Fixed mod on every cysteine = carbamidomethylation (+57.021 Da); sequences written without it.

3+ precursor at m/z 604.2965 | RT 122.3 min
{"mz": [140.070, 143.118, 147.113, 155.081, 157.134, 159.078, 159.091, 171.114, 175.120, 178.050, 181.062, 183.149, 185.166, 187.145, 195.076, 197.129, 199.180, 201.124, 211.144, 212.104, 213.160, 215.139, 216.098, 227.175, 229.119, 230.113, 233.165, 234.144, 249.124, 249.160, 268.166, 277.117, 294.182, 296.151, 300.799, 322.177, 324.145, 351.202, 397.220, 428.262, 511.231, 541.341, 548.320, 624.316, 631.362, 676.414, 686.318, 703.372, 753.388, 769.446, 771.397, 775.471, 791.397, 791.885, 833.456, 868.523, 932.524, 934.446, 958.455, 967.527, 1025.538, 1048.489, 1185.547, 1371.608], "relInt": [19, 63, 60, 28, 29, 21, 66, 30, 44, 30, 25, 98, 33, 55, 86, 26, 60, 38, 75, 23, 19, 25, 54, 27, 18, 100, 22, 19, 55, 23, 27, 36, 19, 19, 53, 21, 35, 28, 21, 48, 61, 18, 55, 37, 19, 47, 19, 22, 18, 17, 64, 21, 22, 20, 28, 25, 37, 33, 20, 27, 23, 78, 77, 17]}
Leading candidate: TQPLWHNYFLCGFK (confidence 99%)
Modifications: only the fixed ones
Chemical formula: C87H119N21O20S
Intensity explained: 26%
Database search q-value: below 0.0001
Protein: N-acetylgalactosamine kinase (Galk2, Q5XIG6)
Residues: 103-116
Species: Rattus norvegicus
Observed mass: 1809.868 Da
Order taken from the database: T1-Q2, P3-L4, Y8-F9
Interpreted peaks:
- 147.11: y1
- 159.09: imm(W)
- 212.10: b2-H2O
- 230.11: b2
- 294.18: y2
- 351.20: y3
- 397.22: int(PLW)
- 511.23: y4
- 624.32: y5
- 686.32: y10^2
- 934.45: y7
- 1048.49: y8
- 1185.55: y9

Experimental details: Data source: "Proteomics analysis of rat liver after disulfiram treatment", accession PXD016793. Organism(s): Rattus norvegicus. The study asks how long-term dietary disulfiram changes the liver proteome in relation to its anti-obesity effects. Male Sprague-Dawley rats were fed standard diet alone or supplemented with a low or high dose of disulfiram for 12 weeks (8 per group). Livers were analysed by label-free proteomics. Sample conditions: strain: Sprague-Dawley; material: liver; treatment: none (standard diet alone); dose: 0 mg/kg body weight; medium: standard diet; time: 12 weeks. Proteins were digested with trypsin. Instrument = Q Exactive; fragmentation = HCD.